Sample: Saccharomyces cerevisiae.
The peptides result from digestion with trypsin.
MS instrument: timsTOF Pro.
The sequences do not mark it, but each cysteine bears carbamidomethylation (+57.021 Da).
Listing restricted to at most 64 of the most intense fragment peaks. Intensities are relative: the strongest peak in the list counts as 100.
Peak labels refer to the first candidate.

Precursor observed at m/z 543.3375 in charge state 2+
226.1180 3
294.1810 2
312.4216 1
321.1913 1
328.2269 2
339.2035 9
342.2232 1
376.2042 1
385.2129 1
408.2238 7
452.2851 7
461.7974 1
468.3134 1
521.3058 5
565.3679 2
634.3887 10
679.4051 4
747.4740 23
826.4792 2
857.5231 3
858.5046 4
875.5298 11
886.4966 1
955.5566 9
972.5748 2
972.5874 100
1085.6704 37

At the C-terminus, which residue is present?
K = lysine.

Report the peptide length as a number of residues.
Peptide length = 9 residues.

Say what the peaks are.
m/z 294.1810: y2
m/z 408.2238: y3
m/z 521.3058: y4
m/z 634.3887: y5
m/z 747.4740: y6
m/z 875.5298: y7
m/z 972.5874: y8
m/z 339.2035: b3
m/z 452.2851: b4
m/z 565.3679: b5
m/z 858.5046: y7-NH3
m/z 955.5566: y8-NH3
m/z 321.1913: b3-H2O
m/z 1085.6704: p
m/z 226.1180: int PQ
m/z 468.3134: int QILL

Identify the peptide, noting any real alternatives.
IPQILLNFK - 0.99

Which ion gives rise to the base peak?
Assignment for m/z 972.5874: y8, i.e. the last 8 residues (PQILLNFK), charge 1+.

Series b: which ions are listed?
b3, b4 and b5.

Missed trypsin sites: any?
No.